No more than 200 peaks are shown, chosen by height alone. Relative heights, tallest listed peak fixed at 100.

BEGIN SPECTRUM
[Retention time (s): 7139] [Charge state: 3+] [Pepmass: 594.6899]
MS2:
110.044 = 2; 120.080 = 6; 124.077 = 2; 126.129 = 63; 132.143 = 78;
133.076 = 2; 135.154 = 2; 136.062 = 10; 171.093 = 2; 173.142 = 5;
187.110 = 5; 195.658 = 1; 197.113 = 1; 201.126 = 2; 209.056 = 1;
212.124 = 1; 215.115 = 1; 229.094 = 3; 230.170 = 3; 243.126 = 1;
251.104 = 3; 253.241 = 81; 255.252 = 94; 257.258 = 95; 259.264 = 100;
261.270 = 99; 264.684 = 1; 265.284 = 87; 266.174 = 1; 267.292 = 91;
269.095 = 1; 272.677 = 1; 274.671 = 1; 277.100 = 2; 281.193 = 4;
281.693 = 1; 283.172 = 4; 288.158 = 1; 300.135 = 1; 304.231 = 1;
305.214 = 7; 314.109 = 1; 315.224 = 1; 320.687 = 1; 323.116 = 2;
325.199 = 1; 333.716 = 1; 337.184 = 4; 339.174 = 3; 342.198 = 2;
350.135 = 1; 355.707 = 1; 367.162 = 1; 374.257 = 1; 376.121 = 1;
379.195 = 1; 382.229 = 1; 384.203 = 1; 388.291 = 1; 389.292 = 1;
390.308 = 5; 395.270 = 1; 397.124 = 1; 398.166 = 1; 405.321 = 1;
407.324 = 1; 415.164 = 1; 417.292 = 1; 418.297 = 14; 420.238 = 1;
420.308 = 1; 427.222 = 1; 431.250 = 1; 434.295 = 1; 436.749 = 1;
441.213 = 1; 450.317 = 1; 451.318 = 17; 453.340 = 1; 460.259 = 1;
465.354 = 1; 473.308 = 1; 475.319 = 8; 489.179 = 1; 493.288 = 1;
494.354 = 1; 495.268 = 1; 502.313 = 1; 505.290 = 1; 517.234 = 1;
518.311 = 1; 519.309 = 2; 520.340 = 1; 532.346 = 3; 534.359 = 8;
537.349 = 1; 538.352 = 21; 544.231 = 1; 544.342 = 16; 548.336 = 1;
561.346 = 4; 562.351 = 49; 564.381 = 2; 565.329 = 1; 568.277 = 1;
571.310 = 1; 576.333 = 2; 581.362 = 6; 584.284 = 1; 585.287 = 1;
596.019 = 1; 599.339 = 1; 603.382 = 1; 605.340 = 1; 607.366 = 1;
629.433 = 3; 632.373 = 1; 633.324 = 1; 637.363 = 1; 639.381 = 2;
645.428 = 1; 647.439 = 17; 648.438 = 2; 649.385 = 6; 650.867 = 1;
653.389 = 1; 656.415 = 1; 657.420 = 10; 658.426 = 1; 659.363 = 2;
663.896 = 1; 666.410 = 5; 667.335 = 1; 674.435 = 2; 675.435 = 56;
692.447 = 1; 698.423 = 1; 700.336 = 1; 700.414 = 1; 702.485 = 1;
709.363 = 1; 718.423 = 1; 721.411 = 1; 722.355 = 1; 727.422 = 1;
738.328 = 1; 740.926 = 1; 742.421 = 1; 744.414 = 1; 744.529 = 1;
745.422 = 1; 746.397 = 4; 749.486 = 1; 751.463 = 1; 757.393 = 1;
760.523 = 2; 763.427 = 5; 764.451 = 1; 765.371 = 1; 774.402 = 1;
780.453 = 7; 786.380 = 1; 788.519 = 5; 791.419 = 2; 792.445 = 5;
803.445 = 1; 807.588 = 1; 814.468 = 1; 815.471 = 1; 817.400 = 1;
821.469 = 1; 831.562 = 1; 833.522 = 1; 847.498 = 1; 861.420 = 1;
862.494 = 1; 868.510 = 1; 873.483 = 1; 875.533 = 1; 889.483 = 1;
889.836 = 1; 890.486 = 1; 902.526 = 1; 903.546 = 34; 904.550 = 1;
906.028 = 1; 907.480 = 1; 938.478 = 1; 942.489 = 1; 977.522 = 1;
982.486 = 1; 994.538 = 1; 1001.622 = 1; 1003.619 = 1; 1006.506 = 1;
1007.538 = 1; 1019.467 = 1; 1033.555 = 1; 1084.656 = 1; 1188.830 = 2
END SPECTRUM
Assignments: 451.318 y(1), 538.352 y(2), 666.410 y(3), 780.453 y(4), 994.538 y(6), 418.297 b(1), 475.319 b(2), 562.351 b(3), 675.435 b(4), 788.519 b(5), 903.546 b(6), 434.295 y(1)-NH3, 520.340 y(2)-H2O, 649.385 y(3)-NH3, 325.199 y(3)-NH3++, 763.427 y(4)-NH3, 862.494 y(5)-NH3, 977.522 y(6)-NH3, 544.342 b(3)-H2O, 657.420 b(4)-H2O, 534.359 a(3), 647.439 a(4), 760.523 a(5), 305.214 whole tag, 126.129 reporter, 132.143 reporter, 135.154 reporter, 648.438 a(4) 13C, 658.426 b(4)-H2O 13C, 904.550 b(6) 13C
ID: [TMTpro]-IGSLIDVNQSK[TMTpro]
Chance of being right: 99%
Modifications: a TMTpro tag on the N-terminus and a TMTpro tag on K11
Calculated monoisotopic mass: 1781.0544 Da
Precursor mass error: -3.7 ppm
Bonds covered: 10 of 10
Measured neutral mass: 1781.048 Da
Order not fixed by the main ion series: none

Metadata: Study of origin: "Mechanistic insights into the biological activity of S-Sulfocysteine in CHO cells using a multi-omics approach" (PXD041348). Organism of origin: Cricetulus griseus. Recorded for this sample: run type: fraction series; strain: CHO-K1 GS; material: cells; extract: tryptic peptides, high pH reversed-phase fraction; fraction: fraction 3. Digest: trypsin. MS/MS acquired on timsTOF Pro.